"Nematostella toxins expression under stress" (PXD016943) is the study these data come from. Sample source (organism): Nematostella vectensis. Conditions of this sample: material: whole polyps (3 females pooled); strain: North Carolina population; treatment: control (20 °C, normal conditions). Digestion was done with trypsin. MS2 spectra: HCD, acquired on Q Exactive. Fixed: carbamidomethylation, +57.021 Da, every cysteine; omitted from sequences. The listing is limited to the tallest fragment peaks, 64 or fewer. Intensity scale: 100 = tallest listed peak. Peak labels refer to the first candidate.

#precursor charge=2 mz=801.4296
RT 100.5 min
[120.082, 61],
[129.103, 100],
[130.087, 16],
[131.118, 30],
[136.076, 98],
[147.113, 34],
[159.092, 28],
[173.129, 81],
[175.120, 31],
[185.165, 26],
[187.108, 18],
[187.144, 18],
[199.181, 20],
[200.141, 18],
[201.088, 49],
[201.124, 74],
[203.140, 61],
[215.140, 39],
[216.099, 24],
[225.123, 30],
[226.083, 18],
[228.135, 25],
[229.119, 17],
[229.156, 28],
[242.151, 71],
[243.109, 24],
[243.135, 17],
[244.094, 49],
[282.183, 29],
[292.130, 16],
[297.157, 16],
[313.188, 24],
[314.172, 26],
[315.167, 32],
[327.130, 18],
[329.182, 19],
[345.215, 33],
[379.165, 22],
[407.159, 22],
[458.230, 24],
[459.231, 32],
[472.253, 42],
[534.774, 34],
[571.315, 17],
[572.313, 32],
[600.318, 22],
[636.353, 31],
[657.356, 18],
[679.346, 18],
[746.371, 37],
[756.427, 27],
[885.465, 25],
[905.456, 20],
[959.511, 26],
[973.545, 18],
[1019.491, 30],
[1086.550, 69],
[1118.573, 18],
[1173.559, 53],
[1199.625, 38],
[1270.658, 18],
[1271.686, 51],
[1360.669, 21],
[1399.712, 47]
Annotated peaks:
m/z 203.140: y2
m/z 657.356: b7
m/z 756.427: b8
m/z 885.465: b9
m/z 1086.550: b12
m/z 1199.625: b13
m/z 600.318: b13 2+
m/z 1270.658: b14
m/z 1399.712: b15
m/z 314.172: y3-H2O
m/z 534.774: b12-H2O 2+
Rank 1: KSAAGELVEGSGLAELA - probable, 90%
Mods: none
Molecular formula: C68H116N18O26
Theoretical neutral mass: 1600.8308 Da
Mass error: +8.6 ppm
Share of listed intensity explained: 18%
Bonds covered: 7 of 16
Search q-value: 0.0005
Organism: Nematostella vectensis
Peptide ends: one end was not made by the enzyme
Stretches of unproven order: K1-L7, G10-G12, L16-A17